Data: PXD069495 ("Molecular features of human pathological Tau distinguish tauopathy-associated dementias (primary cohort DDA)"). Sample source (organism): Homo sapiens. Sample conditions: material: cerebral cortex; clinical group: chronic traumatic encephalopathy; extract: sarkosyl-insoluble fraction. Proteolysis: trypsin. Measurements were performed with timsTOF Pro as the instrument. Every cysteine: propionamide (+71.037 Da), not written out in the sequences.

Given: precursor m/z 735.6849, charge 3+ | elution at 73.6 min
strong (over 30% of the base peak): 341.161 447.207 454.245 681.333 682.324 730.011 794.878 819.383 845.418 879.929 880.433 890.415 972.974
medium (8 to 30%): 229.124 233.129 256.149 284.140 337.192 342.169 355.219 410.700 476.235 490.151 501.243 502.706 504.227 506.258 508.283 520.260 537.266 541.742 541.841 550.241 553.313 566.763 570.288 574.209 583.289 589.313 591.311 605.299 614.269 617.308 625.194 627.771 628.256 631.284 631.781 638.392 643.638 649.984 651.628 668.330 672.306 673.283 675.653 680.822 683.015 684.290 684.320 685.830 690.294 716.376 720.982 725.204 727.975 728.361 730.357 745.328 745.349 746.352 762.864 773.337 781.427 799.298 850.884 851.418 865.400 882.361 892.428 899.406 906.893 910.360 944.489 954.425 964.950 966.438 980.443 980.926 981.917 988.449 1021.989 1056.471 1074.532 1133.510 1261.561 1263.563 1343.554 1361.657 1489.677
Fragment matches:
508.28	y4
682.32	y5
819.38	y6
890.42	y7
566.76	y9^2+
1261.56	y10
631.28	y10^2+
680.82	y11^2+
1489.68	y12
745.35	y12^2+
794.88	y13^2+
851.42	y14^2+
879.93	y15^2+
972.97	y16^2+
681.33	y17^3+
447.21	b3
504.23	b4
617.31	b5
716.38	b6
845.42	b7
944.49	b8
906.89	b15^2+
980.44	b16^2+
672.31	y11-17^2+
233.13	a2
589.31	a5
730.01	prec-17^3+
284.14	internal PW
341.16	internal PWG
454.25	internal PWGI
553.31	internal PWGIV
574.21	internal HCDF
880.43	y15^2+ M+1
Interpretation: YPWGIVEVENQAHCDFVK (95%)
Formula: C101H145N25O29S
Calculated mass: 2204.0361 Da
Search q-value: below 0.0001
Protein: Septin-5 (SEPTIN5, Q99719)
Taxon: Homo sapiens
Observed mass: 2204.033 Da
Peptide ends: one end was not made by the enzyme